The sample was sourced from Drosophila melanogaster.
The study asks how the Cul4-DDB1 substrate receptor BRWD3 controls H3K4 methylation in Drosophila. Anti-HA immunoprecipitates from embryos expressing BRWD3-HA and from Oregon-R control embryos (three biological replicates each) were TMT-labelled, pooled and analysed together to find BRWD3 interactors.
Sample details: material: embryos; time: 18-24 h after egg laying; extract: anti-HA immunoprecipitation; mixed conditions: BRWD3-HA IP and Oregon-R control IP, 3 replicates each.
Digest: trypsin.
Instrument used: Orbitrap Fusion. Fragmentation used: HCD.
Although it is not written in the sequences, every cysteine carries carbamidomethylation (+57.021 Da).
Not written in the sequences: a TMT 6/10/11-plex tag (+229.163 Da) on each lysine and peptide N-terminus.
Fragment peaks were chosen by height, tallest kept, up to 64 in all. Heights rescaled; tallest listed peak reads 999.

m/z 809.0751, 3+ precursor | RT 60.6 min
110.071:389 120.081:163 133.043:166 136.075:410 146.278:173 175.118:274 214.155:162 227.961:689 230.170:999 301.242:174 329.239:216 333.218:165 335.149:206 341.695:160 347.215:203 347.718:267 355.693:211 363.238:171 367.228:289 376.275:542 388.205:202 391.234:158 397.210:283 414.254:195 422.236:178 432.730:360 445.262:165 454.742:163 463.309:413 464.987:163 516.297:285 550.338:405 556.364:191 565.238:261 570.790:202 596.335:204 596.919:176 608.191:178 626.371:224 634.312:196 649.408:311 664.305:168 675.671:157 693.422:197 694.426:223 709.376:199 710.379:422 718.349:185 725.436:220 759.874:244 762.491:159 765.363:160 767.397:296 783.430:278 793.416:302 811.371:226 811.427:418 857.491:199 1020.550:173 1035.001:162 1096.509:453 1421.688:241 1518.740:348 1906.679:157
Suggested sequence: HTQNTPPPVQGVEFVTECR, 0.99
Calculated mass: 2424.2059 Da | Mass error: -1.0 ppm | Cleavages seen: 11 of 18 | Protein: GATOR2 complex protein Wdr59 (Wdr59, Q9VKK2) | Residues: 875-893 | Organism: Drosophila melanogaster
Peak labels:
175.118 → y1
335.149 → y2
565.238 → y4
664.305 → y5
811.371 → y6
1096.509 → y9
367.228 → b1
596.335 → b3
710.379 → b4
355.693 → b4²⁺
811.427 → b5
454.742 → b6²⁺
793.416 → b5-H2O
397.210 → b5-H2O²⁺
783.430 → a5
391.234 → int PPPV
422.236 → int PPVQ
110.071 → Imm-H
120.081 → Imm-F
133.043 → Imm-C(cam)
230.170 → whole tag